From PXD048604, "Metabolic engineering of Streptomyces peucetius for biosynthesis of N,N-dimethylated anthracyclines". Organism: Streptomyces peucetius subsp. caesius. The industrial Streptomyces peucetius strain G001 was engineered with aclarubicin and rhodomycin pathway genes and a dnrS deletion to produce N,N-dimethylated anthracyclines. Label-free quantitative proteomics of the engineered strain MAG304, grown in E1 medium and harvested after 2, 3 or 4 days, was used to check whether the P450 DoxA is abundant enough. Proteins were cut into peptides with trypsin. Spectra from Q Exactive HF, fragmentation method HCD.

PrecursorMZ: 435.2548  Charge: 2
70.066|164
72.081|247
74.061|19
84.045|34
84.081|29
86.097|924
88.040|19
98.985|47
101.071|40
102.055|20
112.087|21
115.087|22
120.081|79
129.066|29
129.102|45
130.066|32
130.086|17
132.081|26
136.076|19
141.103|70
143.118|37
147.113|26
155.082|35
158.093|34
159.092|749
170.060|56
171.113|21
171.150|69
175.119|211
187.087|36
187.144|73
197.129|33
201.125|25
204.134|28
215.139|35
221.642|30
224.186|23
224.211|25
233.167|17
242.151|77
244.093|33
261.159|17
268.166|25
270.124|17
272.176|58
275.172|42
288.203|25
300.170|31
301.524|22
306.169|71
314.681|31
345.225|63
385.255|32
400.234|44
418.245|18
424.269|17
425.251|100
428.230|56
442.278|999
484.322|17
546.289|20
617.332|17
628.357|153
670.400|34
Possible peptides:
- AGLWPGLR, secure
Observed mass: 868.495 Da
Fragment annotation: 175.119 = y1; 288.203 = y2; 345.225 = y3; 442.278 = y4; 221.642 = y4 2+; 628.357 = y5; 314.681 = y5 2+; 129.066 = b2; 242.151 = b3; 428.230 = b4; 158.093 = y1-NH3; 424.269 = y4-H2O; 425.251 = y4-NH3; 306.169 = y5-NH3 2+; 101.071 = a2; 400.234 = a4; 143.118 = int GL-CO; 155.082 = int PG; 171.113 = int GL; 268.166 = int PGL; 272.176 = int LW-CO; 300.170 = int LW; 70.066 = imm P; 86.097 = imm L/I; 112.087 = imm R-NH3; 159.092 = imm W